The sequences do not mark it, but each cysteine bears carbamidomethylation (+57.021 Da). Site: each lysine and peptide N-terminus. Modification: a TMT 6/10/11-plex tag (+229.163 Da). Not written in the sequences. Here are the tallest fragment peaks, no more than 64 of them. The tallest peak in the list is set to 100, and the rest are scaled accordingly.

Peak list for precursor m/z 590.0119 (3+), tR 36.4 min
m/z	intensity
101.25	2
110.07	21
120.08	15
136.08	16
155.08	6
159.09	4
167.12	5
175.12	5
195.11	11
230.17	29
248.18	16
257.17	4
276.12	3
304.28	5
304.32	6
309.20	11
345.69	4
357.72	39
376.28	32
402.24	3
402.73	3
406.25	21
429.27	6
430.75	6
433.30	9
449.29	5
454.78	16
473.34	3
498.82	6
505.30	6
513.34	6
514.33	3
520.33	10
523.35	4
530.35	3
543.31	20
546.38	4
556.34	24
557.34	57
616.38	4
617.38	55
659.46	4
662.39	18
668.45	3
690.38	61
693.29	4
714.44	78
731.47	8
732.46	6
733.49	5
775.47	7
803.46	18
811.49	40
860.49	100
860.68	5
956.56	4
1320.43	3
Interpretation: QAGGFLGPPPPSGK 99%
Calculated monoisotopic mass: 1767.0085 Da
Precursor mass error: +3.0 ppm
Intensity explained: 69%
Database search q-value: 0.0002
Measured neutral mass: 1767.014 Da
Order taken from the database: Q1-A2
Labelled peaks: 120.08 (imm(F)), 155.08 (internal-GP), 167.12 (internal-PP-CO), 195.11 (internal-PP), 230.17 (tag ion), 309.20 (y4++), 357.72 (y5++), 376.28 (y1), 406.25 (y6++), 429.27 (b2), 433.30 (y2), 454.78 (y7++), 520.33 (y3), 543.31 (b4), 617.38 (y4), 662.39 (a5), 690.38 (b5), 714.44 (y5), 775.47 (a6), 803.46 (b6), 811.49 (y6), 860.49 (b7)

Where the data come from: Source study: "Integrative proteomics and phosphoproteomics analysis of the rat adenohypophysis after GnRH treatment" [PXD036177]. Source organism: Rattus norvegicus. The sample: material: adenohypophysis; multiplexed conditions: negative control and GnRH (gonadorelin) treated. The enzyme used for digestion was trypsin. Measured on Q Exactive HF (HCD).